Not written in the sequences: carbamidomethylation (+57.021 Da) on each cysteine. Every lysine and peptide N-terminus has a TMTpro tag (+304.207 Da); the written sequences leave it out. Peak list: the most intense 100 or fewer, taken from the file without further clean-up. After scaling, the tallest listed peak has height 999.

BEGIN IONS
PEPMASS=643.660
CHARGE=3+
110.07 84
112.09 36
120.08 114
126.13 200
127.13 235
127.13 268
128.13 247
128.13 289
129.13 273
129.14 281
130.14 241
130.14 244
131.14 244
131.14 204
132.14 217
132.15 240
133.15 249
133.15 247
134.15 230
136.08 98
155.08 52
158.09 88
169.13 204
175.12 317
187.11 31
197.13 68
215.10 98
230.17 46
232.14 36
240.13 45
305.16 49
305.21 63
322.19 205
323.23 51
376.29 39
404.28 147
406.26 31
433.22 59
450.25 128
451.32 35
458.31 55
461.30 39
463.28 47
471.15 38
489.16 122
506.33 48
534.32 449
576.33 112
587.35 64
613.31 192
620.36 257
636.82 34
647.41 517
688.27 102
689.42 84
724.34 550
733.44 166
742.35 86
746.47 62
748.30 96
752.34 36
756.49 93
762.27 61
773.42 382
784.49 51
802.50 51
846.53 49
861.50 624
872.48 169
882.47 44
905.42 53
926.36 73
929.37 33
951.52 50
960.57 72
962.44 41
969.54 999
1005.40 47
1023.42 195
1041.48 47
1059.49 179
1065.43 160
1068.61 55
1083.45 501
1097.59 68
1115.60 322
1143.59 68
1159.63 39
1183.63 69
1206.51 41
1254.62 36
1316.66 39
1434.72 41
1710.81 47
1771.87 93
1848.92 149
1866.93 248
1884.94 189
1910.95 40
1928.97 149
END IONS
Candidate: not identified
Neutral mass: 1927.958 Da

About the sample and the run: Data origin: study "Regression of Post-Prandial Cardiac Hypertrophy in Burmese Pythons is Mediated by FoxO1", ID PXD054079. The biological source of the sample is Python bivittatus. The digest was prepared with trypsin. Acquired on Q Exactive HF-X. The software merged each recognised isotope cluster into one peak at charge 1.